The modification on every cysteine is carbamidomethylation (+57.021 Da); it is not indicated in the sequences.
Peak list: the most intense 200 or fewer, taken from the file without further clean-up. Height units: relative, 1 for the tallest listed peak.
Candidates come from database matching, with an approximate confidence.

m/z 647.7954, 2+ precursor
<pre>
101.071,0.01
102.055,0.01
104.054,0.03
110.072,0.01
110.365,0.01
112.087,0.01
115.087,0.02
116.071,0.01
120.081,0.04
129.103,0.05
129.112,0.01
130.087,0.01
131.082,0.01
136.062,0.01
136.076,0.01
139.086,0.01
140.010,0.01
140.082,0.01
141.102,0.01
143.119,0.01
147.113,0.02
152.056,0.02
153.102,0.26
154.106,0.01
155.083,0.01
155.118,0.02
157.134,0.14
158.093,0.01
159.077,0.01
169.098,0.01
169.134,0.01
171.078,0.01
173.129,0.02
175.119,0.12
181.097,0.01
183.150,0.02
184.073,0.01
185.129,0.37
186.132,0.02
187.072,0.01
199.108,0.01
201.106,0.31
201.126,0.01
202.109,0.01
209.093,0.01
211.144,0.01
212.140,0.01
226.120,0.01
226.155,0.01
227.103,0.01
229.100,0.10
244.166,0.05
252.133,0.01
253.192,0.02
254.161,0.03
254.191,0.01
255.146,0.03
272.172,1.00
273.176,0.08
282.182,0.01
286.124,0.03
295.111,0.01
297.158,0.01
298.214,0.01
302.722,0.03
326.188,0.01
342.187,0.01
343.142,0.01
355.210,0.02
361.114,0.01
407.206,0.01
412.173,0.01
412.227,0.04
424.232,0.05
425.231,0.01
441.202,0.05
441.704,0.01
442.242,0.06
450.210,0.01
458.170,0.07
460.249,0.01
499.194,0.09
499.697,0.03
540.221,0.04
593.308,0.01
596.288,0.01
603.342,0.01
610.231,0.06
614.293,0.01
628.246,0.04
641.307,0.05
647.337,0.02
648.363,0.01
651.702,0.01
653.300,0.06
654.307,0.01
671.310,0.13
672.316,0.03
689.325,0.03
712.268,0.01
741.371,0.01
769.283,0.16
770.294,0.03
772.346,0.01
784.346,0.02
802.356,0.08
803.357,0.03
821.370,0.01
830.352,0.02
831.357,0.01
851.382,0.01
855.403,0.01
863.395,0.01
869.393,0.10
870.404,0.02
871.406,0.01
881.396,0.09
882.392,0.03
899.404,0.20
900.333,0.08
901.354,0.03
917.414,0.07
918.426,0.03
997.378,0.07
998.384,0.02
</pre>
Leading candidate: LAIPMGGDST[Phospho]PR, good
Modified residues: phosphorylation on T10
Mass error: -2.0 ppm
Bonds covered: 8 of 11
Observed mass: 1293.576 Da
Residues the ladder does not order: L1-A2, G7-D8, S9-T10
Fragment matches: 175.119 [y1]; 272.172 [y2]; 540.221 [y4]; 712.268 [y6]; 769.283 [y7]; 900.333 [y8]; 997.378 [y9]; 499.194 [y9^2+]; 185.129 [b2]; 298.214 [b3]; 158.093 [y1-17]; 254.161 [y2-18]; 255.146 [y2-17]; 355.210 [y3-98]; 442.242 [y4-98]; 614.293 [y6-98]; 671.310 [y7-98]; 802.356 [y8-98]; 899.404 [y9-98]; 450.210 [y9-98^2+]; 157.134 [a2]; 183.150 [int IP-28]; 201.106 [int PM-28]; 211.144 [int IP]; 229.100 [int PM]; 282.182 [int AIP]; 286.124 [int PMG]; 342.187 [int IPM]; 343.142 [int PMGG]; 361.114 [int MGGD]; 458.170 [int PMGGD]; 104.054 [immonium M]; 112.087 [immonium R-17]; 129.112 [immonium R]; 186.132 [b2 M+1]; 202.109 [int PM-28 M+1]; 273.176 [y2 M+1]; 499.697 [y9^2+ M+1]; 672.316 [y7-98 M+1]; 770.294 [y7 M+1]; 803.357 [y8-98 M+1]; 998.384 [y9 M+1]

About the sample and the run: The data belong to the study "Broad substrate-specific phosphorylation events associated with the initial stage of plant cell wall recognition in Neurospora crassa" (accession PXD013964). The sample analysed here came from Neurospora crassa. Sample details: strain: FGSC 2489; genotype: wild type; medium: Vogel's salts, pre-grown on 2% sucrose; treatment: glucomannodextrins; dose: 2 mM; time: 2 minute; extract: IMAC phosphopeptide enrichment. Acquired on Q Exactive.